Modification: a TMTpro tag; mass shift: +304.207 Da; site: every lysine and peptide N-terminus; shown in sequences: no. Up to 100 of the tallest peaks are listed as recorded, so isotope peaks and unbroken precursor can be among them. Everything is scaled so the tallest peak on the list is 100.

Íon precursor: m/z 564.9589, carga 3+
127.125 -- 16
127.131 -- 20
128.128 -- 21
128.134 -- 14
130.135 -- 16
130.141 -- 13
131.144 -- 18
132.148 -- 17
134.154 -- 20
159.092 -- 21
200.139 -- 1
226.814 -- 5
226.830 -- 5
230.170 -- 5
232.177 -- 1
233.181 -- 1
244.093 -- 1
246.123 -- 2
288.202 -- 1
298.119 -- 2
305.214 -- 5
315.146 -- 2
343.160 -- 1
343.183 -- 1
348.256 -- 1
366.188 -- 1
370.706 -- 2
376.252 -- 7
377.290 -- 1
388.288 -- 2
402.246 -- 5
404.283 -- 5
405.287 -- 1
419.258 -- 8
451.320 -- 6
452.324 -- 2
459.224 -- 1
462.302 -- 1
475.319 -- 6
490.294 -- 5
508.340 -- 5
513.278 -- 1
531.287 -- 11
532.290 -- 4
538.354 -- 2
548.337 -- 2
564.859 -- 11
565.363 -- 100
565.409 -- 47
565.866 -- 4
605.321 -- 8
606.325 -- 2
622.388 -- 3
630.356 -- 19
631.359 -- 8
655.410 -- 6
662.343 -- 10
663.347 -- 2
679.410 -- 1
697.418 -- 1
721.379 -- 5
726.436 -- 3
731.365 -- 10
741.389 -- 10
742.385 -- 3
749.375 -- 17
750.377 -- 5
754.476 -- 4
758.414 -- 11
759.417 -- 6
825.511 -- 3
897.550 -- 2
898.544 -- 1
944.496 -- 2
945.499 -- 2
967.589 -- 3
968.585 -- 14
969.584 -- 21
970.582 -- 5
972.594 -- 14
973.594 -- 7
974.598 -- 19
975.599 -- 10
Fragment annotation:
* 288.202 = y2
* 402.246 = y3
* 531.287 = y4
* 630.356 = y5
* 758.414 = y6
* 944.496 = y7
* 419.258 = b1
* 490.294 = b2
* 605.321 = b3
* 662.343 = b4
* 749.375 = b5
* 513.278 = y4-H2O
* 741.389 = y6-NH3
* 370.706 = y6-H2O^2
* 731.365 = b5-H2O
* 462.302 = a2
* 721.379 = a5
* 244.093 = int(EN)
* 315.146 = int(WQ)
* 343.160 = int(VEN)
* 159.092 = W immonium
* 305.214 = intact tag
* 127.125 = reporter ion
* 127.131 = reporter ion
* 128.128 = reporter ion
* 128.134 = reporter ion
* 130.135 = reporter ion
* 130.141 = reporter ion
* 131.144 = reporter ion
* 132.148 = reporter ion
* 134.154 = reporter ion
* 532.290 = y4 isotope
* 606.325 = b3 isotope
* 631.359 = y5 isotope
* 663.347 = b4 isotope
* 750.377 = b5 isotope
* 759.417 = y6 isotope
* 945.499 = y7 isotope
Peptide call: NADGSWQVENLR
P(correct): 0.99
Competing matches: n/a
Mods: only the fixed ones
Calculated mass: 1691.8552 Da
Error: -0.2 ppm
Explained intensity: 49%
Cleavages seen: 10 of 11
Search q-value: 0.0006
Precursor neutral mass: 1691.855 Da

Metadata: The peptides come from proteins digested with trypsin. The data come from Orbitrap Fusion Lumos.